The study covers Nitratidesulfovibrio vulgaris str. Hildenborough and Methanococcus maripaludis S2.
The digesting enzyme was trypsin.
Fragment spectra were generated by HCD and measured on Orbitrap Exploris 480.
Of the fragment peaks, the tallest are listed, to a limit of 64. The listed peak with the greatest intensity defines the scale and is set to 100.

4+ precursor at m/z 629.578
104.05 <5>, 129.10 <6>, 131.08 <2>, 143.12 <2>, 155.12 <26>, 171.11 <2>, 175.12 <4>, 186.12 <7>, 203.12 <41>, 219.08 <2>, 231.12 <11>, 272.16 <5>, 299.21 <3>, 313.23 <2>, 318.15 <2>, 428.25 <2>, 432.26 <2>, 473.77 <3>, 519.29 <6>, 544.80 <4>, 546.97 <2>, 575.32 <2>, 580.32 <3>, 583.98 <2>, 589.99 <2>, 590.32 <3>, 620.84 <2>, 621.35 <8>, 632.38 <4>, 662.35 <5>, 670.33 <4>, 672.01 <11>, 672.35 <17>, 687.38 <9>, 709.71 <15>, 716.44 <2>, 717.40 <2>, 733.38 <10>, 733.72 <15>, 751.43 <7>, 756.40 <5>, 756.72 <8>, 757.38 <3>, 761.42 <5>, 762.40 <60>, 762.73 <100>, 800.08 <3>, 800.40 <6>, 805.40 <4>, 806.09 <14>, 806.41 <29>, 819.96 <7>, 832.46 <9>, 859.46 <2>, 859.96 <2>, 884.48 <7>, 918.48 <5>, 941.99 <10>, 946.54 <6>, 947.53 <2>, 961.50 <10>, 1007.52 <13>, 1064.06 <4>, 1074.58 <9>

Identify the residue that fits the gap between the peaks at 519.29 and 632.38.
Spacing 113.09 -> leucine or isoleucine (L/I), residue mass 113.08.

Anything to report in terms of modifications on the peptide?
Modifications to report: none.

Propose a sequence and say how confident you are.
VMSAIMDEHKGRVDGKELSSAVR
Confidence in the match: 0.99

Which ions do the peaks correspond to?
| m/z | ion |
|---|---|
| 104.05 | imm(M) |
| 143.12 | AV-CO internal |
| 171.11 | AV internal |
| 175.12 | y1 |
| 186.12 | KG internal |
| 203.12 | a2 |
| 219.08 | MS internal |
| 231.12 | b2 |
| 272.16 | SAI internal |
| 318.15 | b3 |
| 428.25 | GKEL internal |
| 432.26 | y4 |
| 473.77 | y9^2+ |
| 519.29 | y5 |
| 546.97 | y15^3+ |
| 589.99 | y16^3+ |
| 590.32 | y16^3+ M+1 |
| 632.38 | y6 |
| 672.01 | y18^3+ |
| 672.35 | y18^3+ M+1 |
| 687.38 | y13^2+ |
| 709.71 | y19^3+ |
| 733.38 | y20^3+ |
| 733.72 | y20^3+ M+1 |
| 751.43 | y14^2+ |
| 761.42 | y7 |
| 762.40 | y21^3+ |
| 762.73 | y21^3+ M+1 |
| 806.09 | y22^3+ |
| 819.96 | y15^2+ |
| 884.48 | y16^2+ |
| 941.99 | y17^2+ |
| 946.54 | y9 |
| 1007.52 | y18^2+ |
| 1064.06 | y19^2+ |

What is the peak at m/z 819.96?
m/z 819.96, ion y15^2+, the last 15 residues (HKGRVDGKELSSAVR), charge 2+.

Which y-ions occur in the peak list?
y1, y4, y5, y6, y7, y9, y13, y14, y15, y16, y17, y18, y19, y20, y21 and y22.

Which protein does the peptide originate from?
GatB/Yqey family protein (DVU_1791, Q72B47, Nitratidesulfovibrio vulgaris), residues 121 to 143.

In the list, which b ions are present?
b2 and b3.